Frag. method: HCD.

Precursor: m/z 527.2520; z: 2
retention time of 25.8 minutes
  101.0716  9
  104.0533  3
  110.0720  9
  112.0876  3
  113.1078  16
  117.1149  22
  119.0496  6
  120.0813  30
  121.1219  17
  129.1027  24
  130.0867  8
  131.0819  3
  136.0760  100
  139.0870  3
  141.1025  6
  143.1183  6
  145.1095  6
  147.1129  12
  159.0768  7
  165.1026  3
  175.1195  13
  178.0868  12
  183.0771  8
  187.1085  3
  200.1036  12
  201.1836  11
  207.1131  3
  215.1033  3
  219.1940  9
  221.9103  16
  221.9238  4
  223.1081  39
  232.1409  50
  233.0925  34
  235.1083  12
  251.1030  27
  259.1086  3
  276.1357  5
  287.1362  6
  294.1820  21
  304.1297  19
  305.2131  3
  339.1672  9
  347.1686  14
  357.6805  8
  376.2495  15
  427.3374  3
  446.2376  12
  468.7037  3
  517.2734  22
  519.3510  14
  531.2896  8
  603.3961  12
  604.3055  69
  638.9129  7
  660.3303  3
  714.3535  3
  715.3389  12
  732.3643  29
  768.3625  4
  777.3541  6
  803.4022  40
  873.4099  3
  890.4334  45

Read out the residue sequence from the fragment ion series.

Neutral mass 1052.489 Da (precursor m/z 527.2520, 2+).

In the y series, reading runs from the C-terminus and begins at water plus a proton (19.018):
y1 175.1195: +156.1017 = R
y2 232.1409: +57.0214 = G
y3 347.1686: +115.0277 = D
y4 446.2376: +99.0690 = V
y5 517.2734: +71.0358 = A
y6 604.3055: +87.0321 = S
y7 732.3643: +128.0588 = Q
y8 803.4022: +71.0379 = A
y9 890.4334: +87.0312 = S
MH+ exceeds the last y ion by 163.06, corresponding to Y

So the match is YSAQSAVDGR, and its mass works out to 1052.489 Da.

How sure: 99%
Annotated peaks: imm. Q at 101.0716; imm. R-NH3 at 112.0876; internal SA-CO at 131.0819; imm. Y at 136.0760; internal SA at 159.0768; y1 at 175.1195; internal VD-CO at 187.1085; internal AQ at 200.1036; internal VD at 215.1033; a2 at 223.1081; y2 at 232.1409; b2-H2O at 233.0925; b2 at 251.1030; internal SAQ at 287.1362; b3-H2O at 304.1297; y3 at 347.1686; y7-H2O²⁺ at 357.6805; y4 at 446.2376; y5 at 517.2734; y6 at 604.3055; y7-H2O at 714.3535; y7-NH3 at 715.3389; y7 at 732.3643; y8 at 803.4022; y9-NH3 at 873.4099; y9 at 890.4334